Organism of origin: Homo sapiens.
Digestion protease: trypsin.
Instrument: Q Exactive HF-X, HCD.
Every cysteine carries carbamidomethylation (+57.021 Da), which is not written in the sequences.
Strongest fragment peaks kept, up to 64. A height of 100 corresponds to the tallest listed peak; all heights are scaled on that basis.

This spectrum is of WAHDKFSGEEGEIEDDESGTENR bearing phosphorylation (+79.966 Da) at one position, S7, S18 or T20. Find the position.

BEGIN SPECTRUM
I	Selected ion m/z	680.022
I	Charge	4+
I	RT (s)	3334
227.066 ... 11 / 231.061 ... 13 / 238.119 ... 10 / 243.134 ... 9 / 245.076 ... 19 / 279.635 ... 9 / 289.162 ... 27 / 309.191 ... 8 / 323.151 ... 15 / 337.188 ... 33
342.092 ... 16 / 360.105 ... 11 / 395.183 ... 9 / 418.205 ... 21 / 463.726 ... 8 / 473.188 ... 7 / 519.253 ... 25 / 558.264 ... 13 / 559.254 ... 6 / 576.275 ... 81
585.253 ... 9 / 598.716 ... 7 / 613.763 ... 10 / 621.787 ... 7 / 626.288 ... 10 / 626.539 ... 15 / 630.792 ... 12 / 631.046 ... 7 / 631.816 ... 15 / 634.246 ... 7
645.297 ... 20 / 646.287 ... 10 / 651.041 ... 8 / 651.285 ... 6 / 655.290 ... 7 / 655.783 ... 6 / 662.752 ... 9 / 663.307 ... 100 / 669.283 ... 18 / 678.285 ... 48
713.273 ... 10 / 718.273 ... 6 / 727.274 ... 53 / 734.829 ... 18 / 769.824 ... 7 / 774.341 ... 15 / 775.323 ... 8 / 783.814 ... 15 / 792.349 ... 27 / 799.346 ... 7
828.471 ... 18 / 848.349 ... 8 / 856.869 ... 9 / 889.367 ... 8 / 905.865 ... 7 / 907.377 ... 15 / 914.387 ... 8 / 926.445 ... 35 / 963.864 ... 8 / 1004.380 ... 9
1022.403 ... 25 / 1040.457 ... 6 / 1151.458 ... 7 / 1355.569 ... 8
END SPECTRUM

S7 bears the modification, and the peptide is WAHDKFS[+79.9663]GEEGEIEDDESGTENR. y6+ at 663.307, b12++ at 727.274 and y7+ at 792.349 can be matched with the modification on S7, but not with it on S18. On the basis of y5+ at 576.275, y6+ at 663.307 and b12++ at 727.274, the site that fits is S7, not T20.

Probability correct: 0.99
Assignments: {"y6+": 663.307, "y5+": 576.275, "b12++": 727.274, "b12-H3PO4++": 678.285, "y2+": 289.162, "y7+": 792.349, "y9+": 1022.403, "y4+": 519.253, "y3+": 418.205, "y6-H2O+": 645.297, "int(ED)": 245.076, "b13-H3PO4++": 734.829, "int(EDD-H2O)": 342.092, "y8+": 907.377, "y6-H2O++": 323.151, "b13++": 783.814, "y7-H2O+": 774.341, "y5-H2O+": 558.264, "int(DD)": 231.061, "int(ED-H2O)": 227.066, "int(EDD)": 360.105, "b11-H3PO4++": 613.763, "b11++": 662.752, "b3+": 395.183, "b10-H3PO4++": 585.253, "int(EI)": 243.134, "b15-H3PO4++": 856.869, "y5-H2O++": 279.635, "y8-H2O+": 889.367, "y7-NH3+": 775.323, "b12-H3PO4+": 1355.569, "b10++": 634.246, "b14-H3PO4++": 799.346, "int(IEDD)": 473.188, "b9-H3PO4+": 1040.457, "b12-H2O++": 718.273}